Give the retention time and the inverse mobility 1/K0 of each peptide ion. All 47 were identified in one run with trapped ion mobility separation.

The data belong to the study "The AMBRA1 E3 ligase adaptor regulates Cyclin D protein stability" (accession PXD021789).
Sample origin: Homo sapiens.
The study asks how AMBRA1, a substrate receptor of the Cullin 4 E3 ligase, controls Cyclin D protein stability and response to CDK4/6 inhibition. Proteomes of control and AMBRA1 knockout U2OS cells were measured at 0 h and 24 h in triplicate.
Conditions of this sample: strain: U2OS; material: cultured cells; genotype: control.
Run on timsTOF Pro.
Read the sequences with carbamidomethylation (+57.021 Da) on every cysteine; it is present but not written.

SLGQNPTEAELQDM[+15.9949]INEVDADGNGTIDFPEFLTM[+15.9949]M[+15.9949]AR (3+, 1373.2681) RT 34.7 min; 1/K0 = 1.179
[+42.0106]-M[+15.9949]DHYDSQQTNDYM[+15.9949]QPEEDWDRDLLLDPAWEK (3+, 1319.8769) RT 28.7 min; 1/K0 = 1.138
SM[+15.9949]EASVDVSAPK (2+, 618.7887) RT 9.0 min; 1/K0 = 0.901
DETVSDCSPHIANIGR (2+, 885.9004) RT 14.0 min; 1/K0 = 1.104
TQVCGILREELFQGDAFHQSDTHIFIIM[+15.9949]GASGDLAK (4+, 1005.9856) RT 29.8 min; 1/K0 = 1.122
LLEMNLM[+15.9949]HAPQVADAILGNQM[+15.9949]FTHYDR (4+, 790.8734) RT 29.2 min; 1/K0 = 1.034
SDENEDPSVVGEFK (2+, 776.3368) RT 15.4 min; 1/K0 = 1.006
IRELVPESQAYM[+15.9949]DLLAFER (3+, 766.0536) RT 28.5 min; 1/K0 = 0.933
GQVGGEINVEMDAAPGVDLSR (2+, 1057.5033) RT 23.4 min; 1/K0 = 1.198
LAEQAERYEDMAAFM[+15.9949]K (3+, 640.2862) RT 17.7 min; 1/K0 = 0.906
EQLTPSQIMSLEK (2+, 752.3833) RT 21.7 min; 1/K0 = 1.035
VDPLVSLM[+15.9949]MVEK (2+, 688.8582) RT 27.5 min; 1/K0 = 0.975
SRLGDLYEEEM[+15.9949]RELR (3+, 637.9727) RT 19.1 min; 1/K0 = 0.896
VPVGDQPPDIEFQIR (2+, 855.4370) RT 23.2 min; 1/K0 = 1.086
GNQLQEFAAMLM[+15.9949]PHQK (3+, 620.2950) RT 27.2 min; 1/K0 = 0.896
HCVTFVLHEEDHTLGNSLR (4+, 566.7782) RT 17.5 min; 1/K0 = 0.894
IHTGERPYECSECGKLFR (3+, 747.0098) RT 26.1 min; 1/K0 = 0.916
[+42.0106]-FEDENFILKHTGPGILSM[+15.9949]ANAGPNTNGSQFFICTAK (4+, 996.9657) RT 32.3 min; 1/K0 = 0.961
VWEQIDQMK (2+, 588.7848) RT 15.9 min; 1/K0 = 0.909
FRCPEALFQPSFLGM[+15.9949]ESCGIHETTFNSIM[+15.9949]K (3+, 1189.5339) RT 27.2 min; 1/K0 = 1.145
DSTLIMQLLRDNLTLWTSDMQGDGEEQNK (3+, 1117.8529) RT 42.8 min; 1/K0 = 1.087
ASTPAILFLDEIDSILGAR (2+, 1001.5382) RT 46.9 min; 1/K0 = 1.195
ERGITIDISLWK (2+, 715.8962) RT 25.5 min; 1/K0 = 1.005
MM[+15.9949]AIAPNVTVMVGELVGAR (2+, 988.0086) RT 35.2 min; 1/K0 = 1.197
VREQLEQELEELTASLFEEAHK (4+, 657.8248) RT 37.6 min; 1/K0 = 0.911
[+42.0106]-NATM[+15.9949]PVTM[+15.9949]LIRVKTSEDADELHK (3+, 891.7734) RT 32.1 min; 1/K0 = 0.994
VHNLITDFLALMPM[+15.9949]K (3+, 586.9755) RT 37.0 min; 1/K0 = 0.876
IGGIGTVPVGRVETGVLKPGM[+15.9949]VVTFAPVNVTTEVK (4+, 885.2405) RT 28.7 min; 1/K0 = 1.159
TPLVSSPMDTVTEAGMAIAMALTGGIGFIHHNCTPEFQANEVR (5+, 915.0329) RT 46.9 min; 1/K0 = 1.053
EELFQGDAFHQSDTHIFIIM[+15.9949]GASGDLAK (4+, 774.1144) RT 26.5 min; 1/K0 = 0.994
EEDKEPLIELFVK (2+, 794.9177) RT 27.6 min; 1/K0 = 1.058
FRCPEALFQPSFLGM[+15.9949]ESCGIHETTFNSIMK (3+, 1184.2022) RT 29.3 min; 1/K0 = 1.142
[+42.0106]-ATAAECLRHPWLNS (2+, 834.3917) RT 23.9 min; 1/K0 = 1.078
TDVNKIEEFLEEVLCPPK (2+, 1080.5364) RT 40.1 min; 1/K0 = 1.230
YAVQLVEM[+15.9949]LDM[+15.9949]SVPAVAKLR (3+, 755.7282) RT 33.3 min; 1/K0 = 1.026
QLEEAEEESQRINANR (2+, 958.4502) RT 17.8 min; 1/K0 = 1.135
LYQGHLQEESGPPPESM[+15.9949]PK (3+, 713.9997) RT 11.0 min; 1/K0 = 0.876
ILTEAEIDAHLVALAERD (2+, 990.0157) RT 27.9 min; 1/K0 = 1.254
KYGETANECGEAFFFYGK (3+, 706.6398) RT 21.3 min; 1/K0 = 0.893
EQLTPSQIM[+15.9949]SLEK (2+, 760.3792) RT 17.9 min; 1/K0 = 1.050
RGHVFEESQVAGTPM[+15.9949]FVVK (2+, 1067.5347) RT 17.7 min; 1/K0 = 1.239
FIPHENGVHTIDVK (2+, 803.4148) RT 12.9 min; 1/K0 = 1.102
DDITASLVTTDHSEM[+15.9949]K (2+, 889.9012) RT 14.9 min; 1/K0 = 1.172
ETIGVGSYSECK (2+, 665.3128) RT 11.5 min; 1/K0 = 0.964
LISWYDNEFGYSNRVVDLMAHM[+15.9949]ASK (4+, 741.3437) RT 29.1 min; 1/K0 = 0.971
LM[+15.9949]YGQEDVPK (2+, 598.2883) RT 11.1 min; 1/K0 = 0.907
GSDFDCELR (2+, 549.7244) RT 11.2 min; 1/K0 = 0.873